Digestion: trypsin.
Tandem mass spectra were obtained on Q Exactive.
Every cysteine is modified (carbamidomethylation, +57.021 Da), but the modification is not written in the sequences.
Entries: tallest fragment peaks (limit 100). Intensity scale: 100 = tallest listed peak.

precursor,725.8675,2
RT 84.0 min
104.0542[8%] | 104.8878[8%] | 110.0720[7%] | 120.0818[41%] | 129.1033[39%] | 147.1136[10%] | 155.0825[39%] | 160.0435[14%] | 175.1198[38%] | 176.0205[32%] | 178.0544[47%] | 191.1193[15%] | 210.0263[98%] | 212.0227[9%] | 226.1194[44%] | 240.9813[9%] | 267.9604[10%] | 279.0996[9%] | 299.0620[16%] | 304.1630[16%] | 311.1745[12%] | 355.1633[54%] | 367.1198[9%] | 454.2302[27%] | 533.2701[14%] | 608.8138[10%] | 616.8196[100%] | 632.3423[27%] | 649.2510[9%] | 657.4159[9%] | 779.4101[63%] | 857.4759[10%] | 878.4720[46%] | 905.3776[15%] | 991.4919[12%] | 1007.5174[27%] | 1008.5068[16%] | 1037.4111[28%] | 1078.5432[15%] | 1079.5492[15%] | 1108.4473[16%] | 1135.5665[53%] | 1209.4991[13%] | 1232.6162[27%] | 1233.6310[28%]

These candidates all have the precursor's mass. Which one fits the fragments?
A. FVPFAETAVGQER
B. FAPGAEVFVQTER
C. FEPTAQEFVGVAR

Select B (FAPGAEVFVQTER). Matches among the b and y ions: 2 for A, 11 for B and 1 for C.

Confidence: high
Ions assigned:
ion	m/z
y11^2+	616.8196
y6	779.4101
internal PGAE	355.1633
y10	1135.5665
y7	878.4720
internal APG	226.1194
F immonium	120.0818
internal PG	155.0825
y1	175.1198
internal PGAEV	454.2302
y5	632.3423
y8	1007.5174
y11	1232.6162
y2	304.1630
y9 isotope	1079.5492
y9	1078.5432
a2	191.1193
y4	533.2701